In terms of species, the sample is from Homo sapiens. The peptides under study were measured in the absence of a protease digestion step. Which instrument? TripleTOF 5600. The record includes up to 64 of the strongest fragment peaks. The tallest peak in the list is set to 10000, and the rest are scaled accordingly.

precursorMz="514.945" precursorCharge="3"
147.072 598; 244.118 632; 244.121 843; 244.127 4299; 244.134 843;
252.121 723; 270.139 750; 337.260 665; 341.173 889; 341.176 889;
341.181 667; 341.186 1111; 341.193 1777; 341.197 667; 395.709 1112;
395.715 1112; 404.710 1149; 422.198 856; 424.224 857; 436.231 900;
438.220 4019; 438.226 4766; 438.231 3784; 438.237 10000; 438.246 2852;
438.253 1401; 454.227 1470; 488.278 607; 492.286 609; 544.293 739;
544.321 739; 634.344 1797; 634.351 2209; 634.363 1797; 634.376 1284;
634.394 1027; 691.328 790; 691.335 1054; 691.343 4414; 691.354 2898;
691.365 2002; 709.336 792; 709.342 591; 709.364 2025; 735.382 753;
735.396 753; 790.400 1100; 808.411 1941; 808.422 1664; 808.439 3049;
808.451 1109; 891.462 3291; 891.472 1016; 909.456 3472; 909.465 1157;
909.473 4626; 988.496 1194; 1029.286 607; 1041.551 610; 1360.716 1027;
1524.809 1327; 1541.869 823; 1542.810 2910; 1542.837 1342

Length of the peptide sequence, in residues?
It contains 16 residues.

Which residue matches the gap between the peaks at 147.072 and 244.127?
Gap 97.055: proline (P), residue mass 97.053.

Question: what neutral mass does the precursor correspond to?
1541.813 Da = 3 × (m/z − 1.00728).

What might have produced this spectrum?
PTAPSPGTVTPVPPPQ
Conf.: very high
Lower-ranked matches: none

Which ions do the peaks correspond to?
| m/z | ion |
|---|---|
| 147.072 | y(1) |
| 244.127 | y(2) |
| 341.181 | y(3) |
| 438.237 | y(4) |
| 634.351 | y(6) |
| 735.396 | y(7) |
| 270.139 | b(3) |
| 454.227 | b(5) |
| 709.342 | b(8) |
| 808.422 | b(9) |
| 909.465 | b(10) |
| 691.343 | b(8)-H2O |
| 790.400 | b(9)-H2O |
| 891.462 | b(10)-H2O |
| 988.496 | b(11)-H2O |
| 1542.810 | precursor |
| 488.278 | internal PVPPP |

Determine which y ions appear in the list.
y1, y2, y3, y4, y6 and y7.

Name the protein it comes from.
SWI/SNF complex subunit SMARCC2 (SMARCC2, Q8TAQ2), residues 1199 to 1214.